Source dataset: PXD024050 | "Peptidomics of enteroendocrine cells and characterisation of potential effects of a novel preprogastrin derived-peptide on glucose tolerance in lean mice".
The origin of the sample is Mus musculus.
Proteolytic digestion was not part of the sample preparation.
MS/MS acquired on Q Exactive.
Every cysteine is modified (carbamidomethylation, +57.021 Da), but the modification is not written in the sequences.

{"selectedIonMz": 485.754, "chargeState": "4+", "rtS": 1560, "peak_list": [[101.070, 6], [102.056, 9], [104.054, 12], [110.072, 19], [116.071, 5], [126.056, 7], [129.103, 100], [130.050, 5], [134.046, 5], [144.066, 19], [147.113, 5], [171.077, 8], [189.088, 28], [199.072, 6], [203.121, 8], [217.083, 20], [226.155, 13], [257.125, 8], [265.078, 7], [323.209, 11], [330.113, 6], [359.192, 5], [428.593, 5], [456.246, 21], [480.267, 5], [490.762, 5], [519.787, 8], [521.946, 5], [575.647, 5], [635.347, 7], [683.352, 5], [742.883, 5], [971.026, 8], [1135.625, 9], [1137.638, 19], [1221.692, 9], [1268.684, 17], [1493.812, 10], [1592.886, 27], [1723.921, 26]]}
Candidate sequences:
#1 DTMVKEQKGKGPGGAPPKD | fairly high
Modified residues: none
Bonds covered: 8 of 18
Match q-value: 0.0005
Organism: Mus musculus
Observed mass: 1938.987 Da
Residues the ladder does not order: D1-T2, E6-K8, G9-A15, P17-K18
Fragment annotation:
101.07 → immonium Q
102.06 → immonium E
104.05 → immonium M
134.05 → y1
189.09 → a2
199.07 → b2-H2O
217.08 → b2
323.21 → int(PPK)
330.11 → b3-H2O
359.19 → y3
456.25 → y4
490.76 → y11 2+
683.35 → y14 2+
742.88 → b15 2+
1493.81 → y15
1592.89 → y16
1723.92 → y17